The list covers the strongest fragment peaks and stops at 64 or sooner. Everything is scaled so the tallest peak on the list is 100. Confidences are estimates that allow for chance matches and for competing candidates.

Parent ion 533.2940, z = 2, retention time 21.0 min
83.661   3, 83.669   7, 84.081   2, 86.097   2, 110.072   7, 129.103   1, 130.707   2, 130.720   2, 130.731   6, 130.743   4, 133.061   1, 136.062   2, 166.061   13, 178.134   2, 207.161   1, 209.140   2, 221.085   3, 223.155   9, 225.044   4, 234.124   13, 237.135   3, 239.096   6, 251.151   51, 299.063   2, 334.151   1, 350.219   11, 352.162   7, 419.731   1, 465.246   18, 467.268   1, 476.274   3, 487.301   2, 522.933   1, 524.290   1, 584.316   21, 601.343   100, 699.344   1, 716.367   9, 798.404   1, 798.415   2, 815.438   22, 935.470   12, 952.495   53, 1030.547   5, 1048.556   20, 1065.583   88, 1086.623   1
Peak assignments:
m/z 84.08: imm K-NH3
m/z 86.10: imm L/I
m/z 110.07: imm H
m/z 133.06: y1
m/z 209.14: int. HV-CO
m/z 223.16: a2
m/z 237.14: int. HV
m/z 251.15: b2
m/z 350.22: b3
m/z 352.16: int. HVD
m/z 465.25: b4
m/z 467.27: b8++
m/z 524.29: precursor-H2O++
m/z 584.32: y5-NH3
m/z 601.34: y5
m/z 699.34: y6-NH3
m/z 716.37: y6
m/z 798.42: y7-NH3
m/z 815.44: y7
m/z 935.47: y8-NH3
m/z 952.50: y8
m/z 1065.58: precursor
Match: LHVDPRKSN (prob. 0.99)
Mods: none | Formula: C45H76N16O14 | Error: +0.7 ppm | Explained intensity: 80% | Bond coverage: 5 of 8 | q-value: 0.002 | Taxon: Homo sapiens | Precursor neutral mass: 1064.573 Da

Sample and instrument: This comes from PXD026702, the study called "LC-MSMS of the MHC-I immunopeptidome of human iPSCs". This one is from Homo sapiens. Cell pellets lysed in detergent buffer, MHC-I complexes immunoprecipitated with W6/32 beads, acid-eluted, peptides desalted on C18 stage tips; nanoLC C18 (56 or 106 min gradient) on Q Exactive HF, positive mode, top-20 DDA. The peptides were measured without protease digestion. What were the spectra measured on? Q Exactive HF.